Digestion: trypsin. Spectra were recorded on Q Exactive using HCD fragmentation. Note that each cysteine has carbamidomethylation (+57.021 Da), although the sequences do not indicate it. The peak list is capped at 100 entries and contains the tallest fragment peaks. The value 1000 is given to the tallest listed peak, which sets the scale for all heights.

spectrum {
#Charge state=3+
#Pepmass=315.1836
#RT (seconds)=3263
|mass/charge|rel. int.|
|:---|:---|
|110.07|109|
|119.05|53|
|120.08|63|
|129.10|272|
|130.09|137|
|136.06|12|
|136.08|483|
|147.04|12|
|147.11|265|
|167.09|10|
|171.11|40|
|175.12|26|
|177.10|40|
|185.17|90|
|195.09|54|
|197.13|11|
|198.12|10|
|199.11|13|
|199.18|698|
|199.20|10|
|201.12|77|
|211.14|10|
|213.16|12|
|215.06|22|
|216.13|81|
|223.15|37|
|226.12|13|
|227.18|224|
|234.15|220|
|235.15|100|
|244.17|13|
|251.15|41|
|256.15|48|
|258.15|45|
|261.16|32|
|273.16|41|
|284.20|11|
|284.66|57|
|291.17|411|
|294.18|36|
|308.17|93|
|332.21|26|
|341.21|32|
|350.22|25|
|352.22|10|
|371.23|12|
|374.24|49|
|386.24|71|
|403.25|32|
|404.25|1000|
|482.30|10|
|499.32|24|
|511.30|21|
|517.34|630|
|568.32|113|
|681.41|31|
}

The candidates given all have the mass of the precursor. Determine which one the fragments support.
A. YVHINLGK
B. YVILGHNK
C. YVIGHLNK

Candidate C. The number of matched b and y ions is 4 for A, 6 for B and 9 for C.

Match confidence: confident, 99%
Peak assignments:
imm H	110.07
y1-H2O	129.10
y1-NH3	130.09
imm Y	136.08
y1	147.11
a2	235.15
y4++	256.15
y2	261.16
y5++	284.66
internal IGH	308.17
y6++	341.21
y3	374.24
y4	511.30
y5	568.32
y6	681.41